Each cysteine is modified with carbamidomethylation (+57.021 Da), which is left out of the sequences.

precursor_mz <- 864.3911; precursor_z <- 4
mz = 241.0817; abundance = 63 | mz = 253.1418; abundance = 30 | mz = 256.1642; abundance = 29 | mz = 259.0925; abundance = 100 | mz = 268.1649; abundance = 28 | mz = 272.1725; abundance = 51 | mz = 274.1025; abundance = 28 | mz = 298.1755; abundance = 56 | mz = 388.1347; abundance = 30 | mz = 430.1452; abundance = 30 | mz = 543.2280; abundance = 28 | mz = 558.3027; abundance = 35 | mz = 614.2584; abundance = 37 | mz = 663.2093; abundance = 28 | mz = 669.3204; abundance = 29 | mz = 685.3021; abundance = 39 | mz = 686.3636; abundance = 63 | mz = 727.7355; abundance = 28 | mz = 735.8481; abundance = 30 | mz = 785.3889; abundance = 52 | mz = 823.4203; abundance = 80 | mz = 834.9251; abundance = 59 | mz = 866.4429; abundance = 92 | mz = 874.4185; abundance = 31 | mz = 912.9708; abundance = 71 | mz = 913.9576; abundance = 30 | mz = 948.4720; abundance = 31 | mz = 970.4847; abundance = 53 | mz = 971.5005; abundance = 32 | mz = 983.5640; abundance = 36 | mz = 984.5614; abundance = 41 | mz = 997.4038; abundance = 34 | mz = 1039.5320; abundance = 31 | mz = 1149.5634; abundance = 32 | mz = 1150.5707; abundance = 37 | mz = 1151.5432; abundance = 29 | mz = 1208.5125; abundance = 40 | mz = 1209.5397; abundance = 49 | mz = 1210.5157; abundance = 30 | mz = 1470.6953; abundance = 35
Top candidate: (+43.01)-TTIPEEEEEEEEAAGVVVEEELFHQQGTPR [0.90]
Matched intensity: 38% | Cleavages seen: 10 of 29 | Neutral mass: 3453.535 Da
Marked peaks:
* 272.1725 = y2
* 558.3027 = y5
* 686.3636 = y6
* 823.4203 = y7
* 970.4847 = y8
* 1470.6953 = y12
* 735.8481 = y12++
* 785.3889 = y13++
* 834.9251 = y14++
* 912.9708 = y16++
* 948.4720 = y17++
* 1039.5320 = y19-H2O++
* 256.1642 = GVV internal
* 388.1347 = EEE internal

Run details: The sample derives from Homo sapiens. The protease here was trypsin. Peptides were fragmented with HCD.